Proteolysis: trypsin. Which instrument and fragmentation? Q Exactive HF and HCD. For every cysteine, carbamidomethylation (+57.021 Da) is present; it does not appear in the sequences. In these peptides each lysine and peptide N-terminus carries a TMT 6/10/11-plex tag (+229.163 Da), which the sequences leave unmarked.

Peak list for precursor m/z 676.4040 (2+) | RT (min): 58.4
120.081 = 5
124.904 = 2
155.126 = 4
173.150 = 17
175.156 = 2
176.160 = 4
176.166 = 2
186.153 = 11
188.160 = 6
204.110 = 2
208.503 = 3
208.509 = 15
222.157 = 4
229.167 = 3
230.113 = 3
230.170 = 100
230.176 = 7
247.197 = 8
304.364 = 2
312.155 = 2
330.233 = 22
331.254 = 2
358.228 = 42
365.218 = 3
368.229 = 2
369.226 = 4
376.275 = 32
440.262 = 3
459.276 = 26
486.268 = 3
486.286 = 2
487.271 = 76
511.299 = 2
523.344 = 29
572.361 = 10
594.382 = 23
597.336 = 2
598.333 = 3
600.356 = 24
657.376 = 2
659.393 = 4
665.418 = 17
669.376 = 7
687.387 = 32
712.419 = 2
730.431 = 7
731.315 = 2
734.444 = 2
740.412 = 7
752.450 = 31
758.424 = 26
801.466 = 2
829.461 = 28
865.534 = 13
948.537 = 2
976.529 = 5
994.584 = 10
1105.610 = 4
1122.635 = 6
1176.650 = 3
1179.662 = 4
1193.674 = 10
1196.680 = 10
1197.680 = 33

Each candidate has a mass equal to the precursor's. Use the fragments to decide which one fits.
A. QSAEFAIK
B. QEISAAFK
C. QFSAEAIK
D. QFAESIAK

B fits best. b and y ions that find a matching peak: 4 for A, 14 for B, 4 for C and 4 for D.

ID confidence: 0.99
Matched peaks: 120.081 -> immonium F; 230.113 -> internal SAA; 230.170 -> intact tag; 330.233 -> a1; 358.228 -> b1; 376.275 -> y1; 459.276 -> a2; 487.271 -> b2; 523.344 -> y2; 572.361 -> a3; 594.382 -> y3; 600.356 -> b3; 659.393 -> a4; 665.418 -> y4; 669.376 -> b4-H2O; 687.387 -> b4; 730.431 -> a5; 734.444 -> y5-H2O; 740.412 -> b5-H2O; 752.450 -> y5; 758.424 -> b5; 801.466 -> a6; 829.461 -> b6; 865.534 -> y6; 948.537 -> a7; 976.529 -> b7; 994.584 -> y7